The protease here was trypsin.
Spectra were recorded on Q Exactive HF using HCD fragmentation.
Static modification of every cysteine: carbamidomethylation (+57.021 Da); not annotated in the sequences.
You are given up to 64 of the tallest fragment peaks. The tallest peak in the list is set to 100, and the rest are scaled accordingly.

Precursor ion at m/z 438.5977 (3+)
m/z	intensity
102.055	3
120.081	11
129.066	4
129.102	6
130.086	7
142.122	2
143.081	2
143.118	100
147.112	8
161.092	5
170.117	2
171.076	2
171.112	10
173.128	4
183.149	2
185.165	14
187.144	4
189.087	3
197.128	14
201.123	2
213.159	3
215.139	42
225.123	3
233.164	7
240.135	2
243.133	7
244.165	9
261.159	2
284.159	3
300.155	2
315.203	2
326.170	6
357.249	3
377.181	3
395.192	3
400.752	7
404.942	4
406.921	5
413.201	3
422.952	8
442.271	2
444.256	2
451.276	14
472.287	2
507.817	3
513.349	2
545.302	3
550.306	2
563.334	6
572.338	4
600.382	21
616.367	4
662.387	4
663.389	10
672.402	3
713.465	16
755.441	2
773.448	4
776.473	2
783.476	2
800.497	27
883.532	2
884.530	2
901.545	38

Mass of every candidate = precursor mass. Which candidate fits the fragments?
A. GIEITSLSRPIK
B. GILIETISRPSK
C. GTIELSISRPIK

A. b and y ions with a match: 13 for A, 3 for B and 7 for C.

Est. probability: 99%
Peak labels: 147.112: y1, 357.249: y3, 513.349: y4, 600.382: y5, 713.465: y6, 800.497: y7, 400.752: y7++, 901.545: y8, 451.276: y8++, 507.817: y9++, 572.338: y10++, 171.112: b2, 300.155: b3, 129.102: y1-H2O, 130.086: y1-NH3, 783.476: y7-NH3, 883.532: y8-H2O, 442.271: y8-H2O++, 563.334: y10-H2O++, 143.118: a2, 161.092: int TS-CO, 171.076: int TS-H2O, 173.128: int SL-CO, 187.144: int IT-CO, 189.087: int TS, 197.128: int IT-H2O, 201.123: int SL, 215.139: int IT, 225.123: int IE-H2O, 243.133: int IE, 444.256: int SLSR, 102.055: imm E